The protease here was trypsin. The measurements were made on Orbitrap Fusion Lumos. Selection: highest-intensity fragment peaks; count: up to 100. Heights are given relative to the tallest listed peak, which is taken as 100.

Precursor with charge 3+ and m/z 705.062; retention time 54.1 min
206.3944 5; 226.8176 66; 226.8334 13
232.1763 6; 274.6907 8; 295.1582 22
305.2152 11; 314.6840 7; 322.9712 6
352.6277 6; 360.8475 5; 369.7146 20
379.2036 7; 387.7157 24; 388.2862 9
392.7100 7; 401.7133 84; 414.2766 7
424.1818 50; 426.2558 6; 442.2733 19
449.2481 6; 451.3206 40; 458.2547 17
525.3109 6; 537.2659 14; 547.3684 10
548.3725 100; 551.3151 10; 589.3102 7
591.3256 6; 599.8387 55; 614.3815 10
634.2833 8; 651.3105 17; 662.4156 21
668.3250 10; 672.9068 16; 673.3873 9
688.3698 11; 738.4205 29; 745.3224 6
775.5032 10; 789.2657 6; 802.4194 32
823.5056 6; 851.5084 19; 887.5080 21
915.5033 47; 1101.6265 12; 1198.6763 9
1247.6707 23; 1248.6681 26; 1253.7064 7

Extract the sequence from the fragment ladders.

Taking the precursor at m/z 705.062 with its charge of 3+, we get a neutral mass of 2112.164 Da.

Beginning at water plus a proton (19.018), read the y ions from the C-terminus:
y1 451.3206: +432.3028 = K(+304.21)
y2 548.3725: +97.0519 = P
y3 662.4156: +114.0431 = N
y4 775.5032: +113.0876 = L/I
y(n) 1101.6265: +326.1233 = possibly Y + Y
y(n) 1198.6763: +97.0498 = P
Delta (MH+ - last y): 914.50 = a stretch that the mass alone does not identify

The b series goes from the N-terminus, and its starting value is a proton (1.007):
b1 442.2733: +441.2660 = H with the terminal +304.21
b2 589.3102: +147.0369 = M(+15.99)
b4 802.4194: +213.1092 = a gap that could be G + R, or N + V
b5 915.5033: +113.0839 = L/I

Result: [TMTpro]-HM[Oxidation][213.1092]LP[326.1233]LNPK[TMTpro], incomplete where a mass is shown. Each L may be isoleucine.

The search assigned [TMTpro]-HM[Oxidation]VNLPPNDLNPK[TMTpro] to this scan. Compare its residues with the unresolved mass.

VN weighs 213.111, for the gap of 213.1092.
PND weighs 326.123, for the gap of 326.1233.
The whole peptide comes to 2112.165 Da, against 2112.164 measured.

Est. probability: 99%
Annotation: 548.3725 -> y2, 401.7133 -> b4²⁺, 599.8387 -> y8²⁺, 424.1818 -> int(PPND), 915.5033 -> b5, 451.3206 -> y1, 802.4194 -> b4, 738.4205 -> b4-CH4SO, 295.1582 -> b2²⁺, 662.4156 -> y3, 887.5080 -> a5, 851.5084 -> b5-CH4SO, 442.2733 -> b1, 458.2547 -> b5²⁺, 651.3105 -> int(PPNDLN), 537.2659 -> int(PPNDL), 1101.6265 -> y7, 305.2152 -> whole tag, 551.3151 -> y7²⁺, 775.5032 -> y4, 1198.6763 -> y8, 274.6907 -> y2²⁺, 589.3102 -> b2, 414.2766 -> a1, 392.7100 -> b4-H2O²⁺, 591.3256 -> y8-NH3²⁺, 449.2481 -> b5-H2O²⁺, 525.3109 -> b2-CH4SO